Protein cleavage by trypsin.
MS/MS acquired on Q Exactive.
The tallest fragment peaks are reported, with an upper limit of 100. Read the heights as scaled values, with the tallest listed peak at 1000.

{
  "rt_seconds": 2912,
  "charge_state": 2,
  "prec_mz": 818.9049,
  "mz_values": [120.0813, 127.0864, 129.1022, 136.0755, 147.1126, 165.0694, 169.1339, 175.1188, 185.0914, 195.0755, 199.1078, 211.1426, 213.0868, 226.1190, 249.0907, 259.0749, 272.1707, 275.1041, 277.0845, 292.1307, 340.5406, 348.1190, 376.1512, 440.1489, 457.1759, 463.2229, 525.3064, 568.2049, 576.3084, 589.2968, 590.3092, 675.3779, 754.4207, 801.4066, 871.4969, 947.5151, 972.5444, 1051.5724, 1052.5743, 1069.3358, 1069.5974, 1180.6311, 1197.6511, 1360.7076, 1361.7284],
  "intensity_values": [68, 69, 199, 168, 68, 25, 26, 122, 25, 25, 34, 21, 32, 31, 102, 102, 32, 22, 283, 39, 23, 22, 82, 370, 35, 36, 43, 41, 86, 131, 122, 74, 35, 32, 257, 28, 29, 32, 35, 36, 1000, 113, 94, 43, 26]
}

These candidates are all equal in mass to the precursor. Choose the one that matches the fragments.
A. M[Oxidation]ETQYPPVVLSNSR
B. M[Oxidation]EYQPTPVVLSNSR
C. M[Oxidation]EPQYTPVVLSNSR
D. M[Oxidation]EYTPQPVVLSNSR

B = M[Oxidation]EYQPTPVVLSNSR. The number of matched b and y ions is 7 for A, 12 for B, 8 for C and 9 for D.

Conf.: 99%
Fragment assignments:
175.12 y1
463.22 y4
576.31 y5
675.38 y6
871.50 y8
972.54 y9
1069.60 y10
1197.65 y11
1360.71 y12
277.08 b2
440.15 b3
568.20 b4
1052.57 y10-17
1180.63 y11-17
213.09 b2-64
259.07 b2-18
376.15 b3-64
249.09 a2
199.11 int(PT)
226.12 int(QP)
292.13 int(YQ)
136.08 Y immonium